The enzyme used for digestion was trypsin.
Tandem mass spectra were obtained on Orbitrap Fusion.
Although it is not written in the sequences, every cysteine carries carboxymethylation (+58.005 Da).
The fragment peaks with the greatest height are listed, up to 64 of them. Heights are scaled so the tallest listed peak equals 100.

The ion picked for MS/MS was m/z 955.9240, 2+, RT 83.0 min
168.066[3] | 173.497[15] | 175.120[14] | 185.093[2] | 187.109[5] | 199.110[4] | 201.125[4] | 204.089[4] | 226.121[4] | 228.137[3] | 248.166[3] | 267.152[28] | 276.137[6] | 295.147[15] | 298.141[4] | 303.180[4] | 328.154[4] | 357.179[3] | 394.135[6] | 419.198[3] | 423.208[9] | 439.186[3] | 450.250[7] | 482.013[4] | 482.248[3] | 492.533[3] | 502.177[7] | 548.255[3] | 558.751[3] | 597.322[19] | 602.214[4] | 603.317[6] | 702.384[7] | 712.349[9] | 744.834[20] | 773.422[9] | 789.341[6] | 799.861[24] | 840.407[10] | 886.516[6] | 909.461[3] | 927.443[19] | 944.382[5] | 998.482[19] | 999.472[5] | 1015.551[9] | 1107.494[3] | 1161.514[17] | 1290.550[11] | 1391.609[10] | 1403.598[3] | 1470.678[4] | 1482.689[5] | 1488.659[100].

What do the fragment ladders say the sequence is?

Taking the precursor at m/z 955.9240 with its charge of 2+, we get a neutral mass of 1909.833 Da.

y series, read from the C-terminus, beginning at water plus a proton (19.018):
y1 175.120: +156.102 = R
y2 303.180: +128.060 = Q
y3 450.250: +147.070 = F
y4 597.322: +147.072 = F
y5 712.349: +115.027 = D
y6 840.407: +128.058 = Q
y7 927.443: +87.036 = S
y8 998.482: +71.039 = A
y9 1161.514: +163.032 = M(+31.99)
y10 1290.550: +129.036 = E
y11 1391.609: +101.059 = T
y12 1488.659: +97.050 = P
Subtracting the last y ion from MH+: 422.18 = unidentified residues

The b-ion series, read from the N-terminus, with a start of 1.007 (one proton):
b2 295.147: +294.140 = possibly F + F
b3 423.208: +128.061 = Q

These steps get as far as [gap 294.140]QPTEM[+31.9898]ASQDFFQR, leaving the gaps open.

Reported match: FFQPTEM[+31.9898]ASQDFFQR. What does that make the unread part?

FF accounts for the 294.140 gap (calc. 294.137).
Its calculated mass is 1909.830 Da, and the precursor gives 1909.833.

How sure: 90%
Fragment assignments:
175.120,y1
199.110,int. PT
226.121,int. QP
267.152,a2
276.137,int. FQ
295.147,b2
303.180,y2
328.154,int. PTE
394.135,int. TEM[+31.9898]
423.208,b3
450.250,y3
597.322,y4
712.349,y5
744.834,y12²⁺
799.861,y13-H2O²⁺
840.407,y6
927.443,y7
998.482,y8
1161.514,y9
1290.550,y10
1391.609,y11
1488.659,y12